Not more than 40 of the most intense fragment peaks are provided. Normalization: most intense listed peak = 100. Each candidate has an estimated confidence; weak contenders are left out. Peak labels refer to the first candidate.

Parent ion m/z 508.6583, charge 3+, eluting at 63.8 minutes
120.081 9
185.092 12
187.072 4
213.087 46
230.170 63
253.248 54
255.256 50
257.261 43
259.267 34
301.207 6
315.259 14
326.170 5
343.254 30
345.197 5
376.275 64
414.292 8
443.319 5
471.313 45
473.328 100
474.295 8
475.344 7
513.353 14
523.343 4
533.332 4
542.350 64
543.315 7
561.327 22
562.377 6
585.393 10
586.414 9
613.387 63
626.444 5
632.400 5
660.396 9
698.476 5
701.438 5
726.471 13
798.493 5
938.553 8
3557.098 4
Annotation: 376.275: y1 +K[TMT6plex], 473.328: y2 +P, 586.414: y3 +L, 701.438: y4 +D, 798.493: y5 +P, 343.254: b1 +[TMT6plex]-L, 471.313: b2 +Q, 542.350: b3 +A, 613.387: b4 +A, 726.471: b5 +L, 938.553: b7 +PD, 315.259: a1, 443.319: a2, 585.393: a4, 698.476: a5, 185.092: internal PD-CO, 213.087: internal PD, 326.170: internal LPD, 230.170: cleaved tag
Candidate: [TMT6plex]-LQAALPDLPK[TMT6plex], probability 0.99
PTMs: a TMT 6/10/11-plex tag on the N-terminus and a TMT 6/10/11-plex tag on K10; Molecular formula: C65[13C]8H124N14[15N]2O18; Calculated monoisotopic mass: 1522.9489 Da; Explained intensity: 65%; Bond coverage: 9 of 9; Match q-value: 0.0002; Protein's organism: Pisum sativum; Observed mass: 1522.953 Da

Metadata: The material is from Lathyrus oleraceus subsp. oleraceus. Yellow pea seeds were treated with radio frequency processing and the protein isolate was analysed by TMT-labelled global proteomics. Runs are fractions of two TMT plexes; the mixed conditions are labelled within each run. Sample details: material: seed protein isolate. The proteins underwent trypsin digestion. Instrument: Q Exactive.